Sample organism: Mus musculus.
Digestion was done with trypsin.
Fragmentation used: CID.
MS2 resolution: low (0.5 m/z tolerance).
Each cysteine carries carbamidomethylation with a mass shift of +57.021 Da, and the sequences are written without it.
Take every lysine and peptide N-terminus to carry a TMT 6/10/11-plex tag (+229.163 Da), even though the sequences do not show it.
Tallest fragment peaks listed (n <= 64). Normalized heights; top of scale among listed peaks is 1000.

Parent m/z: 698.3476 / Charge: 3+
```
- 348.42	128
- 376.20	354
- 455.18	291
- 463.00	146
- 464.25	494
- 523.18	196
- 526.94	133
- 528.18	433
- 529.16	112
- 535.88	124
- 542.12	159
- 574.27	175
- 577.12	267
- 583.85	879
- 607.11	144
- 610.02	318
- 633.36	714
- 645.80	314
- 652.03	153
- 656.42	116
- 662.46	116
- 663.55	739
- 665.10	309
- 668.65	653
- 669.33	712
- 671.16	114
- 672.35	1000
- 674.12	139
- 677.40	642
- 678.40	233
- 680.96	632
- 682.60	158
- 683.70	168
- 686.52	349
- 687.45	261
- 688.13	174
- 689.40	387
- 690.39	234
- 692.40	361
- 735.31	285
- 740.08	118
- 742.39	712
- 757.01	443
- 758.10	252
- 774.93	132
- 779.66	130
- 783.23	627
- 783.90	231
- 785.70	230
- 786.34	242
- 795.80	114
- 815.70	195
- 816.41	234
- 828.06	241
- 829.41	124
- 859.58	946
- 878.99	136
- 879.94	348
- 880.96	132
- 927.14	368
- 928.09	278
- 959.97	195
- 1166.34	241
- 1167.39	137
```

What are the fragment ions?
y3 463.00
y4 610.02
y5 757.01
y6 828.06
y10 1166.34
y10(2+) 583.85
y13(2+) 735.31
b6 927.14
b6(2+) 464.25
b10(2+) 633.36
b11(2+) 668.65
b12(2+) 742.39
b13(2+) 815.70
b14(2+) 879.94
b15(2+) 959.97
y5-17 740.08
b3-17 607.11
p-18(3+) 692.40
y5 13C 758.10
b6 13C 928.09
y10 13C 1167.39

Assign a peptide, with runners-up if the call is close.
HQEAMTPAGLAFFQCR
ID confidence: 0.99